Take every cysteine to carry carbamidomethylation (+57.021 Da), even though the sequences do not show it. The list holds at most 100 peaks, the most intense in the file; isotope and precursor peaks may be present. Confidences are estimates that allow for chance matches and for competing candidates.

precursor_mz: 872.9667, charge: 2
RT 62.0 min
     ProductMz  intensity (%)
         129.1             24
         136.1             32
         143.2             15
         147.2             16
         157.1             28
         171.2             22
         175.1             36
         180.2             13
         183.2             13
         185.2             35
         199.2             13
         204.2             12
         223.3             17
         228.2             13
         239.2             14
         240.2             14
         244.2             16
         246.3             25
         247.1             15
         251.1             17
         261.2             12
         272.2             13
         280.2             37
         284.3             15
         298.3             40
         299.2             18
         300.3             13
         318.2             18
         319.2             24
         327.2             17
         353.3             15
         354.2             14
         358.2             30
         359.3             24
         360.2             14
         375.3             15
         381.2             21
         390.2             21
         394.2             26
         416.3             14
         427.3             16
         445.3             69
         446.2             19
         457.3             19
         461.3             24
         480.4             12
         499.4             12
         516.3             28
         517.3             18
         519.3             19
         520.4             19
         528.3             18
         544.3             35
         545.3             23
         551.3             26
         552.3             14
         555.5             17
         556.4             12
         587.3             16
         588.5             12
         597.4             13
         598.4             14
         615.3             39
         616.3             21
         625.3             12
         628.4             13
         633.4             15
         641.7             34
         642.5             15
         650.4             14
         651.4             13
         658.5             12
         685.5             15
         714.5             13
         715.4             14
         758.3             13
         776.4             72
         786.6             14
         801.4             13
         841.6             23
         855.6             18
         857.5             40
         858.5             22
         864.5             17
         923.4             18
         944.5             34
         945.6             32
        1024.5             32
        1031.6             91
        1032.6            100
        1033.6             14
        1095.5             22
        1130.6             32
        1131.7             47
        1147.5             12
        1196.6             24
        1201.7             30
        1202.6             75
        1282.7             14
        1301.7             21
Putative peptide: SPLM[Oxidation]VAVSSGGTSPVLAR (secure)
Modified residues: oxidation on M4; Calculated monoisotopic mass: 1743.9189 Da; Error: -0.0 ppm; Bond coverage: 12 of 17; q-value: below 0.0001; Observed mass: 1743.919 Da; Order taken from the database: S1-P2, G10-S13, P14-V15
What each peak is:
- 157.1: a2 or y1-H2O
- 175.1: y1
- 185.2: b2
- 246.3: y2
- 280.2: b3-H2O
- 298.3: b3
- 359.3: y3
- 427.3: b4-H2O
- 445.3: b4
- 446.2: b4 iso1
- 516.3: a5 or y11^2
- 544.3: b5
- 555.5: y5
- 587.3: a6
- 597.4: b6-H2O
- 615.3: b6
- 616.3: b6 iso1
- 714.5: b7
- 801.4: b8
- 857.5: y9
- 858.5: y9 iso1
- 944.5: y10
- 1031.6: y11
- 1130.6: y12
- 1201.7: y13
- 1282.7: y14-H2O

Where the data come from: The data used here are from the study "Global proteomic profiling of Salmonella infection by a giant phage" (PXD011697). Protease for the digest: trypsin. What were the spectra measured on? Orbitrap Fusion Lumos. Expect fragment mass errors of up to 0.5 m/z.